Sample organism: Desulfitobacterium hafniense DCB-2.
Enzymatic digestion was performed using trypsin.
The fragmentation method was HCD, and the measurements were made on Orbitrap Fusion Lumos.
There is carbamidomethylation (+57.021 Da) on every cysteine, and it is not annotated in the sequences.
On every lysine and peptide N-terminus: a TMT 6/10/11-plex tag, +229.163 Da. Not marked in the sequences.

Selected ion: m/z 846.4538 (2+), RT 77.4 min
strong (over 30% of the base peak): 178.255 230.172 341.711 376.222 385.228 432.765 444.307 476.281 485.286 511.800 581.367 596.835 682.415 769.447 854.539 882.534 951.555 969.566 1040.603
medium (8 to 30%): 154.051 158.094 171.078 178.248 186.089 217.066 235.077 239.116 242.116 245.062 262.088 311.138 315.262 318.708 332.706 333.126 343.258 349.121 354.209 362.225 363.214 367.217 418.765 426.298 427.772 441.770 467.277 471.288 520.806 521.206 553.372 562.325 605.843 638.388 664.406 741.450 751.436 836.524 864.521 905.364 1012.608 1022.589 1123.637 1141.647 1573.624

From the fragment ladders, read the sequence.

Taking the precursor at m/z 846.4538 with its charge of 2+, we get a neutral mass of 1690.893 Da.

Reading from the N-terminal end, the b series starts at a proton (1.007):
b1 343.258: +342.251 = L/I with the terminal +229.16
b2 444.307: +101.049 = T
b3 581.367: +137.060 = H
b4 682.415: +101.048 = T
b5 769.447: +87.032 = S
b6 882.534: +113.087 = L/I
b7 969.566: +87.032 = S
b8 1040.603: +71.037 = A
b9 1141.647: +101.044 = T
Step from the last b ion to MH+ less water: 532.24 = a stretch that the mass alone does not identify

Sequence with mass gaps: LTHTSLSAT{532.24}. Each L may be isoleucine.

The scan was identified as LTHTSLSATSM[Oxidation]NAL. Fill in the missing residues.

532.24 Da is SM[Oxidation]NAL, whose residues add up to 532.232.
The peptide's calculated mass is 1690.876 Da.

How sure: 99%
Fragment assignments:
int NA-28 158.09
int NA 186.09
int SM[Oxidation]-18 217.07
whole tag 230.17
int SM[Oxidation] 235.08
int TH 239.12
int M[Oxidation]N 262.09
a1 315.26
int M[Oxidation]NA 333.13
b1 343.26
int SM[Oxidation]N 349.12
b2-18 426.30
b2 444.31
b7-18^2 476.28
b7^2 485.29
b8-18^2 511.80
b8^2 520.81
a3 553.37
b9-18^2 562.33
b3 581.37
b10-18^2 605.84
b4-18 664.41
b4 682.42
a5 741.45
b5-18 751.44
b5 769.45
a6 854.54
b6-18 864.52
b6 882.53
b7-18 951.56
b7 969.57
a8 1012.61
b8-18 1022.59
b8 1040.60
b9-18 1123.64
b9 1141.65